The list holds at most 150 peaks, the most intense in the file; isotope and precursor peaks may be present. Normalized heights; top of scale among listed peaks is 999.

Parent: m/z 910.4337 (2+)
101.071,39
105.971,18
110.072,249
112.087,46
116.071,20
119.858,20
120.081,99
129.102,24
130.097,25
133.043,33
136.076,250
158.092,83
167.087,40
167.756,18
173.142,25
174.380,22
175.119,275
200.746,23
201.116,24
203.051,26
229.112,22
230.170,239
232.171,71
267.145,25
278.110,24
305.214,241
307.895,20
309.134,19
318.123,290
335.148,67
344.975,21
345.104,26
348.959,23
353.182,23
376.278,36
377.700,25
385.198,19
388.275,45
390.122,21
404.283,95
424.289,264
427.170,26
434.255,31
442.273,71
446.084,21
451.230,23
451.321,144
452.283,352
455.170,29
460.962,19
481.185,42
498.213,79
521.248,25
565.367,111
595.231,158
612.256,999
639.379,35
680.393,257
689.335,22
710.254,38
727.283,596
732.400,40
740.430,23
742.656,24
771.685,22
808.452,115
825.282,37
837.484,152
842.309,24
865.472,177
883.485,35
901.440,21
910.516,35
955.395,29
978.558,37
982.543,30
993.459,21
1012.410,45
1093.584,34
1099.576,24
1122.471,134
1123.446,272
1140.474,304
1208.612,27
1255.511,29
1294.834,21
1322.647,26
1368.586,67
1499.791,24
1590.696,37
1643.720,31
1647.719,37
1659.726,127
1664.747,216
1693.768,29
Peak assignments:
m/z 175.12: y1 +R
m/z 335.15: y2 +C[+57.0215]
m/z 498.21: y3 +Y
m/z 612.26: y4 +N
m/z 727.28: y5 +D
m/z 842.31: y6 +D
m/z 955.40: y7 +L
m/z 1012.41: y8 +G
m/z 1140.47: y9 +Q
m/z 1255.51: y10 +D
m/z 1368.59: y11 +L
m/z 452.28: b1 +[+304.2071]-F
m/z 565.37: b2 +L
m/z 680.39: b3 +D
m/z 808.45: b4 +Q
m/z 865.47: b5 +G
m/z 978.56: b6 +L
m/z 1093.58: b7 +D
m/z 1208.61: b8 +D
m/z 1322.65: b9 +N
m/z 158.09: y1-NH3
m/z 318.12: y2-NH3
m/z 481.19: y3-NH3
m/z 595.23: y4-NH3
m/z 710.25: y5-NH3
m/z 825.28: y6-NH3
m/z 1122.47: y9-H2O
m/z 1123.45: y9-NH3
m/z 424.29: a1
m/z 837.48: a5
m/z 345.10: internal DDN
m/z 101.07: immonium Q
m/z 112.09: immonium R-NH3
m/z 120.08: immonium F
m/z 133.04: immonium C(cam)
m/z 136.08: immonium Y
m/z 305.21: cleaved tag
Sequences that fit:
1) [+304.2071]-FLDQGLDDNYC[+57.0215]R [99%]
Mods: a TMTpro tag on the N-terminus and carbamidomethylation on C11 | Molecular formula: C72[13C]7H119N19[15N]2O26S | Monoisotopic mass: 1818.8531 Da | Explained intensity: 70% | Bond coverage: 11 of 11 | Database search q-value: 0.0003 | Precursor neutral mass: 1818.853 Da

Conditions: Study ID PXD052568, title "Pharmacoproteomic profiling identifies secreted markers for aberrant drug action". The material is from Homo sapiens. Experimental condition: strain: HepaRG. The protease used was trypsin.